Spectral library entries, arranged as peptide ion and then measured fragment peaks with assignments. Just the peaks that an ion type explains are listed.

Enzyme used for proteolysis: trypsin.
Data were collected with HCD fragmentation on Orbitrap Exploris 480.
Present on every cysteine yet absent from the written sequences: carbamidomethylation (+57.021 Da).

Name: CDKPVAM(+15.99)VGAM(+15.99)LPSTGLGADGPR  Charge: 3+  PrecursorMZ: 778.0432
175.118 31 y1
329.188 36 y3
409.675 9 b7^2
487.721 26 b9^2
514.259 20 y11^2
523.241 15 b10^2
572.277 13 y6
742.375 15 y8
818.345 10 b7
843.426 14 y9
930.452 20 y10
1027.507 100 y11
1045.477 12 b10
1140.574 9 y12
1192.503 9 b11
Certainty: 99%